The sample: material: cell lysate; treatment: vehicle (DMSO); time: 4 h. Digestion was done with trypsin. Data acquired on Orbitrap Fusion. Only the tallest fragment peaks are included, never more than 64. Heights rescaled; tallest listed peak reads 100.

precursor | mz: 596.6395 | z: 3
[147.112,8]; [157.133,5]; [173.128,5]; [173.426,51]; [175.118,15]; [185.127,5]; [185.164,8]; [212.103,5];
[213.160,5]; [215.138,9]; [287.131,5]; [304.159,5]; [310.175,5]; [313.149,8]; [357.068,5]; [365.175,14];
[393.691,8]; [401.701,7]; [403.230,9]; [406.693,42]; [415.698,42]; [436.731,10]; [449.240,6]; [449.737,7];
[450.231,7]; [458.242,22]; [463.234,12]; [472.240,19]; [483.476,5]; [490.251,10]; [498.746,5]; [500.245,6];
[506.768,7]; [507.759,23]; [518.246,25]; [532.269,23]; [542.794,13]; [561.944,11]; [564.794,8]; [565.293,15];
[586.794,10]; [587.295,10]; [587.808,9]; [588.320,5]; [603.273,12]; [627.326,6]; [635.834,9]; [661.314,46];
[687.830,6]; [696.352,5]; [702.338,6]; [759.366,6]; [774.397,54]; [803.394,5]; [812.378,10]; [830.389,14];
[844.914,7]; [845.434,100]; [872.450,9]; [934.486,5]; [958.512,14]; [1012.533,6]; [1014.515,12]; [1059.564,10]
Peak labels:
175.12  y1
304.16  y2
403.23  y3
532.27  y4
661.31  y5
774.40  y6
845.43  y7
958.51  y8
1059.56  y9
635.83  y11++
844.91  y15++
518.25  b5
365.18  b7++
830.39  b8
415.70  b8++
472.24  b9++
1014.52  b10
507.76  b10++
287.13  y2-NH3
627.33  y11-NH3++
812.38  b8-H2O
406.69  b8-H2O++
463.23  b9-H2O++
490.25  a5
157.13  int IA-CO
185.13  int IA
212.10  int PN
215.14  int TI
313.15  int PNT
Proposed peptide: VGHSHPNTIALEEVER (99%)
Modifications: none; Formula: C76H122N24O26; Precursor error: +0.3 ppm; Matched intensity: 64%; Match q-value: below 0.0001; Observed mass: 1786.897 Da; Residues whose order the peaks leave open: G2-H5, P6-N7